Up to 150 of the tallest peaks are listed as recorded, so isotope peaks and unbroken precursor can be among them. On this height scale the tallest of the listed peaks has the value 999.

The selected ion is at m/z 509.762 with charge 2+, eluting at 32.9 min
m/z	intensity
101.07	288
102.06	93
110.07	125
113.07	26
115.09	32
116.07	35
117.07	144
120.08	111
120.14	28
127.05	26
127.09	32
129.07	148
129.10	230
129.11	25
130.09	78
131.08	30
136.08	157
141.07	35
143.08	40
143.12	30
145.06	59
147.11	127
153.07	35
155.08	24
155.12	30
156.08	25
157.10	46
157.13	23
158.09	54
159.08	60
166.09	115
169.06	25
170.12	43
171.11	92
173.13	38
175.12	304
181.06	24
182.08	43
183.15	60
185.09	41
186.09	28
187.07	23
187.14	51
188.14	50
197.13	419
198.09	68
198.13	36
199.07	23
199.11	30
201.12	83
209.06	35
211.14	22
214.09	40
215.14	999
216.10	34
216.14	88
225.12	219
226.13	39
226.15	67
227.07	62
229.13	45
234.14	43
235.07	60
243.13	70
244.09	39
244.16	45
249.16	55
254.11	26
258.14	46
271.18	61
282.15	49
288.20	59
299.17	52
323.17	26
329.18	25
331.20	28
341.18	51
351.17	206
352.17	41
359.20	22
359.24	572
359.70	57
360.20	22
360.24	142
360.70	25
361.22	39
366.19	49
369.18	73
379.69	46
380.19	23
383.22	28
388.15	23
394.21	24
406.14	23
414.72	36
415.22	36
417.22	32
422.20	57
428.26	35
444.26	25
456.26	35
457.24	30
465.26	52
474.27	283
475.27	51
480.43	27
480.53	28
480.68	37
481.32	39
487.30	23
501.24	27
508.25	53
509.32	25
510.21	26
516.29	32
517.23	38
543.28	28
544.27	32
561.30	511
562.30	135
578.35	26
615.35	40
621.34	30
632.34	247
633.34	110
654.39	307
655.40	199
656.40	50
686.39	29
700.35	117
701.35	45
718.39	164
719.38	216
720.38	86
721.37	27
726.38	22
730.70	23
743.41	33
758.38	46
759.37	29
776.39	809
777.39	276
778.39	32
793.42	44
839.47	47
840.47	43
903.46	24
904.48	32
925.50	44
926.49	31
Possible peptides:
  EIGSASN(+0.98)ALR (99%)
Formula: C41H71N13O17
Calculated mass: 1017.5091 Da
Matched intensity: 49%
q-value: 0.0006
Protein match: U1 small nuclear ribonucleoprotein A (snf, P43332)
Protein positions: 58-67
Organism: Drosophila melanogaster
Neutral mass: 1017.509 Da
Stretches of unproven order: E1-I2, G3-S4
Peaks accounted for:
102.06	a1
117.07	int GS-CO
127.05	int GS-H2O
129.11	immonium R
131.08	int SA-CO
141.07	int SA-H2O
143.12	int IG-CO
145.06	int GS
158.09	y1-NH3
159.08	int SA
171.11	int IG
175.12	y1
187.07	int N(+0.98)A
198.09	int GSA-H2O
215.14	a2
216.10	int GSA
216.14	a2 13C
225.12	b2-H2O
226.13	b2-H2O 13C
243.13	b2
258.14	int IGS
271.18	y2-NH3
282.15	b3-H2O
288.20	y2
329.18	int IGSA
359.24	y3
360.24	y3 13C
369.18	b4-H2O
379.69	y8-H2O++
380.19	y8-H2O++ 13C
456.26	y4-H2O
457.24	y4-NH3
474.27	y4
475.27	y4 13C
543.28	y5-H2O
544.27	y5-NH3
561.30	y5
562.30	y5 13C
632.34	y6
633.34	y6 13C
758.38	y8-H2O
759.37	y8-NH3
776.39	y8
777.39	y8 13C

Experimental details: The sample derives from Drosophila melanogaster. The proteins were cleaved with trypsin. MS instrument: Q Exactive | fragmentation: HCD.